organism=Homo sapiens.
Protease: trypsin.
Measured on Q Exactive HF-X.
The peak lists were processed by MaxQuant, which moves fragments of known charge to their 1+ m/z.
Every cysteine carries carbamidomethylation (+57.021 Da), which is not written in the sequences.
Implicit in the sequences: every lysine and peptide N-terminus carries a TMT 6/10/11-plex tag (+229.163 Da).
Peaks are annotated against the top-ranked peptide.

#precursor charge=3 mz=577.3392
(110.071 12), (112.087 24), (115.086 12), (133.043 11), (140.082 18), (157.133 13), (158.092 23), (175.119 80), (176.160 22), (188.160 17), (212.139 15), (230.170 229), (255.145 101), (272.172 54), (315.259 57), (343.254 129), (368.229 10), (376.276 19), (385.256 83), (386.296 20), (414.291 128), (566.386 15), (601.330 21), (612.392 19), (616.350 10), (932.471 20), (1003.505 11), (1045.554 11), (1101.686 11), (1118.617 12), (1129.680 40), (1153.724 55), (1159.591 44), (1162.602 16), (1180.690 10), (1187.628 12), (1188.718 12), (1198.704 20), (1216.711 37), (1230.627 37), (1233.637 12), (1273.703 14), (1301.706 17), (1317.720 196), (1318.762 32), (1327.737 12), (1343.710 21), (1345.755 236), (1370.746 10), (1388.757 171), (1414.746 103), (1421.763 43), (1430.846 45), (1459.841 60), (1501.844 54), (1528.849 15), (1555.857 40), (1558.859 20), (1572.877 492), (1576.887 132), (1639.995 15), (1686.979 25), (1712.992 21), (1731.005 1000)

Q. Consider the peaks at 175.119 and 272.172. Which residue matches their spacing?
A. The spacing of 97.053 matches proline (P), whose residue mass is 97.053.

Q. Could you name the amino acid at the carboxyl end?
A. R, arginine.

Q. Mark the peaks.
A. Imm-R-NH3 at 112.087 | Imm-C(cam) at 133.043 | y1-NH3 at 158.092 | y1 at 175.119 | tag ion at 230.170 | y2-NH3 at 255.145 | y2 at 272.172 | a1 at 315.259 | b1 at 343.254 | y3-NH3 at 368.229 | y3 at 385.256 | a2 at 386.296 | b2 at 414.291 | y5 at 601.330 | b4 at 612.392 | internal PTCKSE at 932.471 | a6 at 1101.686 | y7 at 1118.617 | b6 at 1129.680 | a7 at 1188.718 | b7-H2O at 1198.704 | b7 at 1216.711 | b8-H2O at 1327.737 | b8 at 1345.755

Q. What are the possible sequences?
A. LAPTCKSELPR
How sure: near certain, 99%
Next best: none in contention

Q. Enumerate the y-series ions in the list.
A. y1, y2, y3, y5 and y7.